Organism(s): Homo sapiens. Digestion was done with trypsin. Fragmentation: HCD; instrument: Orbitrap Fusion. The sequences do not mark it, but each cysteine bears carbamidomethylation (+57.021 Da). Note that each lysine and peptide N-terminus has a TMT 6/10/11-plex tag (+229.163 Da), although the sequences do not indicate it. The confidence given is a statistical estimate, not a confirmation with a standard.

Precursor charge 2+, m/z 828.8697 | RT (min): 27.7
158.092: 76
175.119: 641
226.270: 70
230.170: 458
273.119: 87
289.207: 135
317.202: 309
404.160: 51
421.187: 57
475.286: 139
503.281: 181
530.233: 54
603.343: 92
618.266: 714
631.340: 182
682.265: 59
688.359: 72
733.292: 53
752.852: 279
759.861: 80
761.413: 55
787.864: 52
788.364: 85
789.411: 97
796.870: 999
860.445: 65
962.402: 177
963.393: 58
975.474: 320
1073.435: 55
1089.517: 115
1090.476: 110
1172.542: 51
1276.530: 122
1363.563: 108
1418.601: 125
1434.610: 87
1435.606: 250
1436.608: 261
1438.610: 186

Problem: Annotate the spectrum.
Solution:
- 175.12: y1
- 421.19: y3
- 682.27: y6
- 317.20: b1
- 503.28: b2
- 631.34: b3
- 688.36: b4
- 789.41: b5
- 860.45: b6
- 975.47: b7
- 1089.52: b9
- 158.09: y1-NH3
- 273.12: y2-NH3
- 404.16: y3-NH3
- 618.27: y6-CH4SO
- 733.29: y7-CH4SO
- 962.40: y10-CH4SO
- 1276.53: y12-CH4SO
- 289.21: a1
- 475.29: a2
- 603.34: a3
- 761.41: a5
- 796.87: parent-CH4SO++
- 230.17: whole tag

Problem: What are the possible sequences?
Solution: SWQGTADGGM[+15.9949]MDR
Confidence in the match: 0.98

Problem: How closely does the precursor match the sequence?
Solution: The theoretical m/z is 828.8690, which gives an error of +0.8 ppm.

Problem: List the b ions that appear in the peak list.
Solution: b1, b2, b3, b4, b5, b6, b7 and b9.

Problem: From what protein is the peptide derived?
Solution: Scaffold attachment factor B1 (SAFB, Q15424), residues 832 to 844.